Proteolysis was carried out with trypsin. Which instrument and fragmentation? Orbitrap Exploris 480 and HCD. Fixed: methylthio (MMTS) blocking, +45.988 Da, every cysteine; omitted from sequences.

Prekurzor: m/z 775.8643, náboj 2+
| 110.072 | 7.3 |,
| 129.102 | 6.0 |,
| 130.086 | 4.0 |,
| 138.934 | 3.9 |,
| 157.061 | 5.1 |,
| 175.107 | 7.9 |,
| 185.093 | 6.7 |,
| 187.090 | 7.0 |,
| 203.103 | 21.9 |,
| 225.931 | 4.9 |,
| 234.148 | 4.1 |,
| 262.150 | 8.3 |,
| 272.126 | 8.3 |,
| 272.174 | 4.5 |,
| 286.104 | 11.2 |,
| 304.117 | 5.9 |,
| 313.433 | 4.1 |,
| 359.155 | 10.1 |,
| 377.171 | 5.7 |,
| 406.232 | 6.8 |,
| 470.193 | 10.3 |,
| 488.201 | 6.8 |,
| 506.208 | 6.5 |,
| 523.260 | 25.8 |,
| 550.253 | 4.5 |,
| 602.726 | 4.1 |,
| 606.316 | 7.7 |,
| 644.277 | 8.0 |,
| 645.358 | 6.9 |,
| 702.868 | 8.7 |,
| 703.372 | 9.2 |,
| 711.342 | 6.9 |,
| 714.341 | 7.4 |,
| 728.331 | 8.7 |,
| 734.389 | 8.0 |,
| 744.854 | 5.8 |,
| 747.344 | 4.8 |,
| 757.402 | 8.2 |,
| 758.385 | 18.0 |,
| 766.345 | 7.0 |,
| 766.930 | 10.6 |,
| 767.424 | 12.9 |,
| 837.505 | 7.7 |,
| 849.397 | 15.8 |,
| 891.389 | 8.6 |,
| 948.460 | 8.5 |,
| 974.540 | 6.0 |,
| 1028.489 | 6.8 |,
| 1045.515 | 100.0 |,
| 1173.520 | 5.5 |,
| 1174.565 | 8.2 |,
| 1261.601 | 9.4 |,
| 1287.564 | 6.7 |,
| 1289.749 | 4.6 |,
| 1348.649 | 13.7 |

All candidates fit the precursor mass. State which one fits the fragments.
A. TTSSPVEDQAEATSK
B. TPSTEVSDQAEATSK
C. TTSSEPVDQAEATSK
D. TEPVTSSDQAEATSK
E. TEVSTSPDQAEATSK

The answer is C, TTSSEPVDQAEATSK.

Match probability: 99%
Assignments:
234.148,y2
406.232,y4
606.316,y6
849.397,y8
948.460,y9
1045.515,y10
523.260,y10++
1174.565,y11
1261.601,y12
1348.649,y13
203.103,b2
377.171,b4
506.208,b5
129.102,y1-H2O
130.086,y1-NH3
1028.489,y10-NH3
185.093,b2-H2O
272.126,b3-H2O
359.155,b4-H2O
488.201,b5-H2O
175.107,a2
286.104,internal SSE-H2O
304.117,internal SSE